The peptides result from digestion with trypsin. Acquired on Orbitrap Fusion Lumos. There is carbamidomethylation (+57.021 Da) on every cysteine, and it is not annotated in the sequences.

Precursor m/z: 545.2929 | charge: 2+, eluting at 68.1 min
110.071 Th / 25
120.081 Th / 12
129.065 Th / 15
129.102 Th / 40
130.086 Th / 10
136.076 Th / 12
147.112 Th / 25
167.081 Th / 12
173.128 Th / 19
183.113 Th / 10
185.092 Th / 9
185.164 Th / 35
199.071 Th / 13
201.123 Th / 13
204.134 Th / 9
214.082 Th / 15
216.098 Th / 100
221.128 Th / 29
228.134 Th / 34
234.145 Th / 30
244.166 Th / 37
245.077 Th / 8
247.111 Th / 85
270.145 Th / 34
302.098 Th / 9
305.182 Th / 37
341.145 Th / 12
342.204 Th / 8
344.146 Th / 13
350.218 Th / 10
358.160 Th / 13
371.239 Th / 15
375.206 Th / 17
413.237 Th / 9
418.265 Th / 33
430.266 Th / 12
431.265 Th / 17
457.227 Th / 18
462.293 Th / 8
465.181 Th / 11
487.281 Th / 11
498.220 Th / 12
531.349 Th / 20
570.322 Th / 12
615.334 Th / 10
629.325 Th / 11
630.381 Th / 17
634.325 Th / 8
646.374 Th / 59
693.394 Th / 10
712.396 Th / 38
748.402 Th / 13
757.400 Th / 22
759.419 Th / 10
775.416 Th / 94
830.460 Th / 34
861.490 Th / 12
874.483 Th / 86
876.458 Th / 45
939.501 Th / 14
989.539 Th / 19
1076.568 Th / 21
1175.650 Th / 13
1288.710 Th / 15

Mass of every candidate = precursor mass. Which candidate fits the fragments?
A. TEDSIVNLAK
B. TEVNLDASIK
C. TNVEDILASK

C (TNVEDILASK). b and y ions matched to peaks: 1 for A, 3 for B and 9 for C.

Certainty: 99%
Peak labels:
m/z 147.112: y1
m/z 234.145: y2
m/z 305.182: y3
m/z 418.265: y4
m/z 531.349: y5
m/z 646.374: y6
m/z 775.416: y7
m/z 874.483: y8
m/z 216.098: b2
m/z 129.102: y1-H2O
m/z 130.086: y1-NH3
m/z 757.400: y7-H2O
m/z 199.071: b2-NH3
m/z 342.204: internal-DIL
m/z 344.146: internal-VED
m/z 358.160: internal-EDI
m/z 413.237: internal-DILA
m/z 457.227: internal-VEDI